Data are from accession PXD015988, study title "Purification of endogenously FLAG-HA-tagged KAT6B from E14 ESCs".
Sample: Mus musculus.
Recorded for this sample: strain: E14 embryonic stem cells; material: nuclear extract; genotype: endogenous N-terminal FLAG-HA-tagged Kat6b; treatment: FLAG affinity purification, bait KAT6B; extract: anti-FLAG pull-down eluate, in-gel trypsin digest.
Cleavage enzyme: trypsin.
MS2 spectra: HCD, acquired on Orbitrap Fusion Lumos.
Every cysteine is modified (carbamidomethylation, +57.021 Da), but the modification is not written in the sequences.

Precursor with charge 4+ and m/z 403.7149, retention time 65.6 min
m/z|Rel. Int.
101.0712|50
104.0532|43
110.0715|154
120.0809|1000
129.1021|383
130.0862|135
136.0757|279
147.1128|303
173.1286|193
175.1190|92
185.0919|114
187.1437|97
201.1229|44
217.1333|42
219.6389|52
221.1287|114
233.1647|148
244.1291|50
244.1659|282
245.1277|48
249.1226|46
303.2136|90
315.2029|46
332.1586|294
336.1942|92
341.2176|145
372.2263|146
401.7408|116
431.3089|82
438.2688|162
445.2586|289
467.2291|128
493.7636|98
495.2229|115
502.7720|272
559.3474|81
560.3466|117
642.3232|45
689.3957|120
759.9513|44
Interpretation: SPFYLDSLEEKRK
Conf.: 99%
Mods: none | Formula: C73H114N18O23 | Calculated mass: 1610.8304 Da | Error: +0.0 ppm | Explained intensity: 71% | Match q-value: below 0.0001 | Neutral mass: 1610.830 Da | Residues whose order the peaks leave open: S1-P2
Identified fragments:
| m/z | ion |
|---|---|
| 120.0809 | immonium F |
| 129.1021 | y1-H2O |
| 130.0862 | y1-NH3 |
| 136.0757 | immonium Y |
| 147.1128 | y1 |
| 173.1286 | internal SL-CO |
| 185.0919 | b2 |
| 201.1229 | internal SL |
| 217.1333 | internal PF-CO |
| 245.1277 | internal PF |
| 303.2136 | y2 |
| 332.1586 | b3 |
| 336.1942 | y5-H2O(2+) |
| 401.7408 | y6(2+) |
| 431.3089 | y3 |
| 445.2586 | y7(2+) |
| 467.2291 | a4 |
| 493.7636 | y8-H2O(2+) |
| 495.2229 | b4 |
| 502.7720 | y8(2+) |
| 560.3466 | y4 |
| 689.3957 | y5 |